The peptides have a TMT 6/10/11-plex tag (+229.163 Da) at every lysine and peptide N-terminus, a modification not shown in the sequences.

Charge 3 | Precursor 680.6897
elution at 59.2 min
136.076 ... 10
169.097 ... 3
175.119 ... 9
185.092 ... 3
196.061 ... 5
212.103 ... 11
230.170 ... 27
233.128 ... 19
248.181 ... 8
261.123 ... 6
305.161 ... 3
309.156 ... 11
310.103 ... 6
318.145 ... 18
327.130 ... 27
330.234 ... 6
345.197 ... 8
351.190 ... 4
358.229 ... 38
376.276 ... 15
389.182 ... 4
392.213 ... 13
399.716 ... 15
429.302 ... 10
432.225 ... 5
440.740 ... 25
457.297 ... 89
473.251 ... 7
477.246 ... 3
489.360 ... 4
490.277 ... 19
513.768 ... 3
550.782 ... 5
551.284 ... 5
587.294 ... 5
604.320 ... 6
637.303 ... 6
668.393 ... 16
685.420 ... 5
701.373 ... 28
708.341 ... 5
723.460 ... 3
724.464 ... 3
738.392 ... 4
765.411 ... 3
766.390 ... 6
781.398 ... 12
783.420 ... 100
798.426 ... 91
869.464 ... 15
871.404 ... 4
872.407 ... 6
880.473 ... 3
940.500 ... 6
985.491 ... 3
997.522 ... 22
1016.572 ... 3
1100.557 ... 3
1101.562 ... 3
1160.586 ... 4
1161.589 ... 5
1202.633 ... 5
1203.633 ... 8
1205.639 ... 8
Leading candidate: QVPNDPYGAAPPNPAFR (0.99)
Modified residues: only the fixed ones
Monoisotopic mass: 2039.0428 Da
Intensity explained: 80%
Bond coverage: 13 of 16
Precursor neutral mass: 2039.047 Da
Order taken from the database: P3-N4, P14-F16
Fragment assignments: immonium Y 136.076 | internal-AP 169.097 | y(1) 175.119 | internal-PN 212.103 | intact tag 230.170 | internal-PY-28 233.128 | internal-PY 261.123 | y(2)-17 305.161 | internal-PPN 309.156 | internal-PYG 318.145 | internal-PND 327.130 | a(1) 330.234 | y(6)^2 351.190 | b(1) 358.229 | internal-PYGA 389.182 | y(7)^2 399.716 | a(2) 429.302 | b(2) 457.297 | y(4)-17 473.251 | internal-PPNPA 477.246 | y(4) 490.277 | y(5)-17 587.294 | y(5) 604.320 | b(4) 668.393 | y(6) 701.373 | b(5)-18 765.411 | b(5)-17 766.390 | y(7)-17 781.398 | b(5) 783.420 | y(7) 798.426 | y(8) 869.464 | b(6) 880.473 | y(9) 940.500 | y(10) 997.522 | b(8) 1100.557 | b(8) M+1 1101.562 | y(11) 1160.586 | y(11) M+1 1161.589
Probably co-isolated: DYEAYLK/2 at m/z 680.38, with y(1) 376.276 | y(2) 489.360 | b(3) 637.303 | b(4) 708.341 | y(4) 723.460 | b(5) 871.404

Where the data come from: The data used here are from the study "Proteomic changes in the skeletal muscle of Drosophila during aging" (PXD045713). The sample analysed here came from Drosophila melanogaster. Sample details: run type: fraction series; strain: w1118; material: thorax (skeletal muscle), male; mixed conditions: age 1 week and 8 weeks; fraction: 14. The digest was prepared with trypsin. The instrument in this experiment was Orbitrap Fusion; ions were fragmented by HCD.